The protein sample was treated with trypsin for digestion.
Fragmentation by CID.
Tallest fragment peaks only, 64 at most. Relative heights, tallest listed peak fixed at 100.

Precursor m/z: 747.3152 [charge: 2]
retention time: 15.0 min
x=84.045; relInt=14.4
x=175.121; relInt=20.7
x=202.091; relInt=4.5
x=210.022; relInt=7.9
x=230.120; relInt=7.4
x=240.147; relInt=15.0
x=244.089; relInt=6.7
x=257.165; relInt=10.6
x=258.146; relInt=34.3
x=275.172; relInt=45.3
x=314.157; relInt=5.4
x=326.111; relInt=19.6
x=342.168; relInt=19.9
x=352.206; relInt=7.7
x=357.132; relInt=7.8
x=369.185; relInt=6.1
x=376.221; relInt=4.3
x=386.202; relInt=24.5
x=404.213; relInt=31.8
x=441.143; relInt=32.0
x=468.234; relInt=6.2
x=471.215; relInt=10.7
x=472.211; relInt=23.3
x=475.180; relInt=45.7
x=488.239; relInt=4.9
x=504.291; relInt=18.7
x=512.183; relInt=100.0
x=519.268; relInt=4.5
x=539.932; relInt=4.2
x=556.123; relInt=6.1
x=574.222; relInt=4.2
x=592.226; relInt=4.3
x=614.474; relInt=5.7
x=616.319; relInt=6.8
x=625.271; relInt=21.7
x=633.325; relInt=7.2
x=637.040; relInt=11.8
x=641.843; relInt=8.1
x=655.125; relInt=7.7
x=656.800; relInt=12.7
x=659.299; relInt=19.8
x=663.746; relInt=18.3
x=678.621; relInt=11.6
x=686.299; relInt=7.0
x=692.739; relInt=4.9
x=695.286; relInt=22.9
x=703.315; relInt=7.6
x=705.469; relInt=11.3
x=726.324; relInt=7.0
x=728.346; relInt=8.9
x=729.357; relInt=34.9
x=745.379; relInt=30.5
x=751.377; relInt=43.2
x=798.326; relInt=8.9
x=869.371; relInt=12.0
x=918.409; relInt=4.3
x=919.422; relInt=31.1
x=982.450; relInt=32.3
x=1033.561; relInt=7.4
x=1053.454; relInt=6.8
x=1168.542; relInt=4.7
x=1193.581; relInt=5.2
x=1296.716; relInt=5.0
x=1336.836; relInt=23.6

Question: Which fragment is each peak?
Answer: 84.045 E-H2O immonium; 175.121 y1+; 326.111 y2+; 441.143 y3+; 512.183 y4+; 625.271 y5+; 798.326 b6+; 869.371 b7+; 982.450 b8+

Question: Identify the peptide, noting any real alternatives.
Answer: M[Oxidation]QQHEQALADC[Trioxidation]R
Assignment confidence: very likely

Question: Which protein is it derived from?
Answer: E3 ubiquitin-protein ligase CHIP (STUB1, Q9UNE7), residues 73 to 84.

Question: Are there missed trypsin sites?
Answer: None were missed.

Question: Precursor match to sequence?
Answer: m/z calculated: 747.3090. Resulting error: +8.3 ppm.